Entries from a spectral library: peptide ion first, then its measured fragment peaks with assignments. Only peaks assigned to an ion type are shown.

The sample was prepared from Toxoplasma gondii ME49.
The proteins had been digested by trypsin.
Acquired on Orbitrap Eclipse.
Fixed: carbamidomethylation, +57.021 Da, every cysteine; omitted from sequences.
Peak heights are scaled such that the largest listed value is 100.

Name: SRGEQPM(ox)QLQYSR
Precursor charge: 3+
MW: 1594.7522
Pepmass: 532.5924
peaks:
175.1180(10) "y1"
245.0956(10) "int. PM(ox)"
279.6347(10) "b5^2"
328.1613(24) "b6^2"
401.6813(12) "b7^2"
425.2147(23) "y3"
430.2067(22) "b4"
519.7592(18) "y8^2"
530.2691(15) "a5"
536.2513(8) "y4-NH3"
553.2747(63) "y4"
558.2651(100) "b5"
666.3604(37) "y5"
777.3864(18) "y6-NH3"
794.4172(49) "y6"
802.3547(9) "b7"
930.4112(10) "b8"
Confidence: 0.99

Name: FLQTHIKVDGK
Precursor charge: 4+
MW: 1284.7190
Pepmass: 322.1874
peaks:
110.0708(19) "immonium H"
120.0805(100) "immonium F"
129.1019(28) "y1-H2O"
130.0858(13) "y1-NH3"
147.1127(16) "y1"
186.1239(4) "y2-H2O"
204.1343(18) "y2"
223.1555(5) "int. HI-CO"
233.1657(4) "a2"
239.1142(6) "int. TH"
251.1507(5) "int. HI"
305.1619(5) "b5-H2O^2"
319.1622(9) "y3"
398.7389(3) "y7^2"
418.2320(7) "y4"
546.3263(7) "y5"
659.4108(5) "y6"
Confidence: 0.99

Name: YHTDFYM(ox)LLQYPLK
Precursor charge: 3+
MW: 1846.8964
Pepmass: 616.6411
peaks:
110.0709(33) "immonium H"
120.0805(84) "immonium F"
129.1020(28) "y1-H2O"
130.0857(19) "y1-NH3"
136.0752(100) "immonium Y"
147.1129(37) "y1"
242.1498(22) "int. LQ"
260.1961(17) "y2"
301.1298(33) "b2"
357.2510(66) "y3"
520.3176(27) "y4"
631.3464(34) "y5-NH3"
636.2764(22) "a5"
648.3668(27) "y5"
664.2737(44) "b5"
761.4628(32) "y6"
827.3369(42) "b6"
874.5387(49) "y7"
974.3640(23) "b7"
975.3698(25) "b7 M+1"
Confidence: 0.99

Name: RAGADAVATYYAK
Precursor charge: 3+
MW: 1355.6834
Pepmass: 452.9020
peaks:
129.1018(16) "y1-H2O"
136.0753(23) "immonium Y"
147.1132(15) "y1"
218.1503(18) "y2"
237.1235(9) "int. TY-CO"
265.1175(8) "int. TY"
327.1345(6) "int. YY"
381.2134(19) "y3"
471.2321(100) "b5"
542.2695(80) "b6"
613.3432(13) "a7"
641.3392(16) "b7"
645.3255(14) "y5"
698.3583(6) "y6-H2O"
712.3750(6) "b8"
716.3630(24) "y6"
Confidence: 0.99

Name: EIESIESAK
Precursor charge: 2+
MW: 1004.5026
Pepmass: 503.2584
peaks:
84.0441(19) "immonium E-H2O"
84.0804(20) "immonium K-NH3"
86.0961(60) "immonium L/I"
102.0546(51) "a1"
129.1017(24) "y1-H2O"
130.0856(12) "y1-NH3"
147.1125(24) "y1"
199.0710(13) "int. ES-H2O"
201.1228(6) "y2-NH3"
215.1389(100) "a2"
217.0814(16) "int. ES"
218.1503(12) "y2"
225.1233(26) "b2-H2O"
243.1343(16) "b2"
305.1820(61) "y3"
312.1555(9) "int. IES-H2O"
330.1660(7) "int. IES"
354.1674(7) "b3-H2O"
416.2143(28) "y4-H2O"
434.2250(53) "y4"
441.1985(7) "b4-H2O"
547.3082(30) "y5"
634.3409(84) "y6"
745.3723(41) "y7-H2O"
763.3828(88) "y7"
Confidence: 0.99

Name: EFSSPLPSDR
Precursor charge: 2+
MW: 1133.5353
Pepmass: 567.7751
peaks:
86.0960(16) "immonium L/I"
120.0805(31) "immonium F"
175.1190(19) "y1"
183.1490(13) "int. PL-CO"
211.1442(8) "int. PL"
249.1237(40) "a2"
259.1084(15) "b2-H2O"
277.1185(11) "b2"
342.6878(11) "y6^2"
474.2318(66) "y4"
587.3202(11) "y5"
684.3694(100) "y6"
771.4004(15) "y7"
858.4336(61) "y8"
Confidence: 0.99